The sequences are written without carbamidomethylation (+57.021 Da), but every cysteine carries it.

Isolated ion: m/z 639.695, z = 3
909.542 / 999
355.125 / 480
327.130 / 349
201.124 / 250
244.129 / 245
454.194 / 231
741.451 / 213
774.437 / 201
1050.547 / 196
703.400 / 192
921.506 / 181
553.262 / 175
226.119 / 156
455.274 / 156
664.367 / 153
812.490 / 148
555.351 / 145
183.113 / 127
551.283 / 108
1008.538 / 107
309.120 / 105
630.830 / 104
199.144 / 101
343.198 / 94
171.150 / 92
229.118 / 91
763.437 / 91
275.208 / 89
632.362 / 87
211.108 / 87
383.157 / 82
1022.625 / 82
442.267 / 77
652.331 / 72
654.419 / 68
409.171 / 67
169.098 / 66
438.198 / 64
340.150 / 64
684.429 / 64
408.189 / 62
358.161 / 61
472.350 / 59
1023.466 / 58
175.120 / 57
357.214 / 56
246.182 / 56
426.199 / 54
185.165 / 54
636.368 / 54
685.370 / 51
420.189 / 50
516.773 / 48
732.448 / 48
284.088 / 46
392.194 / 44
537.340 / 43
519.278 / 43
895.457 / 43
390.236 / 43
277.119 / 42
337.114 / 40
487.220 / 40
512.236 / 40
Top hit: AN(-17.03)GEVVVDKIPAGPDLIVK, probability 70%
Precursor neutral mass: 1916.063 Da
Marked peaks: internal PAG (226.12), y2 (246.18), internal N(-17.03)GE (284.09), a4 (327.13), b4-H2O (337.11), internal VDK (343.20), b4 (355.13), internal DKI (357.21), internal N(-17.03)GEV (383.16), a5 (426.20), internal PAGPD (438.20), internal VVDK (442.27), b5 (454.19), y9 2+ (455.27), y4 (472.35), internal PAGPDL (551.28), b6 (553.26), b7 (652.33), y6 (684.43), y14 2+ (732.45), y7 (741.45), y8 (812.49), b9 (895.46), y9 (909.54), b10 (1008.54), y10 (1022.63)

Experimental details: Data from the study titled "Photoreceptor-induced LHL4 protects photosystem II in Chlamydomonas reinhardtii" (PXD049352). Taxon: Chlamydomonas reinhardtii. Mildly lysed cells crosslinked with DMTMM, thylakoids purified and separated by BN-PAGE; LHL4 bands excised, re-crosslinked, in-gel digested; 180 min LC gradient, Orbitrap Exploris 480, stepped HCD, charge 3-8. Digestion protease: trypsin. The instrument was Orbitrap Exploris 480.